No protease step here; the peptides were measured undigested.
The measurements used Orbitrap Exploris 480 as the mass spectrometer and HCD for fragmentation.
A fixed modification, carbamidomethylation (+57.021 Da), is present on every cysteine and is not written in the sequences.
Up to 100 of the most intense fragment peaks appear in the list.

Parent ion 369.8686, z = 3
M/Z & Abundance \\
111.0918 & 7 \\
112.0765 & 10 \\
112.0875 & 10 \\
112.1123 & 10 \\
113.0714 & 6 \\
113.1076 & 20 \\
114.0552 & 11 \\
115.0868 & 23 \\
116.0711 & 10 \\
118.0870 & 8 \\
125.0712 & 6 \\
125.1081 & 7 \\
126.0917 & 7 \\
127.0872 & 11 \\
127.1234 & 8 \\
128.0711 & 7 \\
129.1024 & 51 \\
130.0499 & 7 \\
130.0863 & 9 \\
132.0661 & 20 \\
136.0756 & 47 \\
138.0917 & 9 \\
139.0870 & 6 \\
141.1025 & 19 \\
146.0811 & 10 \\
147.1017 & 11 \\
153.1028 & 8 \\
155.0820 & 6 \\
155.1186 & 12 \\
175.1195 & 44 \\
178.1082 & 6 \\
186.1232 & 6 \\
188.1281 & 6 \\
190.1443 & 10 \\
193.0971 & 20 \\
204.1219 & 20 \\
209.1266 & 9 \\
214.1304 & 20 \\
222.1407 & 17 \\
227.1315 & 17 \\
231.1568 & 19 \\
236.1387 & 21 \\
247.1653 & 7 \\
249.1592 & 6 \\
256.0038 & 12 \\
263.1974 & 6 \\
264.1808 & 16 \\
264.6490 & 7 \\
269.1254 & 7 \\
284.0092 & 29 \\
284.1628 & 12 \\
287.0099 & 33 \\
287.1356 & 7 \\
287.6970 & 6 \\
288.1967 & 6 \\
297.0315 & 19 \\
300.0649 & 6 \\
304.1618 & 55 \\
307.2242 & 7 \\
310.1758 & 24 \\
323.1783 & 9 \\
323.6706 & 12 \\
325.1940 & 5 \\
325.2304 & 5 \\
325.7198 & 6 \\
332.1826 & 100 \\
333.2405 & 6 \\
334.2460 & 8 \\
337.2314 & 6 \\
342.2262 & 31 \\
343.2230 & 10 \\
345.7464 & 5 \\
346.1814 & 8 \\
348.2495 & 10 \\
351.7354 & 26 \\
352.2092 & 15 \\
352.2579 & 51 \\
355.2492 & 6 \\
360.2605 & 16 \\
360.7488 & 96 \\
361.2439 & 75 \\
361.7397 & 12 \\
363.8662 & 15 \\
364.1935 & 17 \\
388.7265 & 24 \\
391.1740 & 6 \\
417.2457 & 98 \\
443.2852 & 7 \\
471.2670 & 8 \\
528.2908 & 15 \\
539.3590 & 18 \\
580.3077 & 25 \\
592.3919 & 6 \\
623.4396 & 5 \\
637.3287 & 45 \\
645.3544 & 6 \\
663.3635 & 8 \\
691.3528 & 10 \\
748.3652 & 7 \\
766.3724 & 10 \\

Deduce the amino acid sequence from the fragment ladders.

The precursor at m/z 369.8686 with charge 3+ has a neutral mass of 1106.584 Da.

Starting from water plus a proton (19.018), the y series reads from the C-terminus:
y1 175.1195: +156.1017 = R
y2 304.1618: +129.0423 = E
y3 417.2457: +113.0839 = L/I
y4 580.3077: +163.0620 = Y
y5 637.3287: +57.0210 = G
y6 766.3724: +129.0437 = E
Remaining mass between the last y ion and MH+: 341.22 = residues left unassigned

b series, read from the N-terminus, starting from a proton (1.007):
b2 214.1304: +213.1231 = a mass that would fit G + R, or N + V
b3 342.2262: +128.0958 = K
b4 471.2670: +129.0408 = E
b5 528.2908: +57.0238 = G
b6 691.3528: +163.0620 = Y
Remaining mass between the last b ion and MH+ - H2O: 398.23 = residues left unassigned

Reading, N- to C-terminus: <213.1231>KEGYLER (unresolved stretches are given as masses). Each L may be isoleucine.

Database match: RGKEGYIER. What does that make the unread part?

The gap of 213.1231 is RG, calculated 213.123.
Whole peptide: calculated 1106.583 Da, measured 1106.584.

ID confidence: secure
What each peak is: 112.09 (imm R-17); 136.08 (imm Y); 175.12 (y1); 209.13 (y3(2+)); 214.13 (b2); 227.13 (b4-18(2+)); 236.14 (b4(2+)); 264.65 (b5(2+)); 287.14 (y2-17); 304.16 (y2); 325.19 (b3-17); 342.23 (b3); 346.18 (b6(2+)); 363.87 (precursor-18(3+)); 364.19 (precursor-17(3+)); 417.25 (y3); 471.27 (b4); 528.29 (b5); 580.31 (y4); 637.33 (y5); 691.35 (b6); 748.37 (y6-18); 766.37 (y6)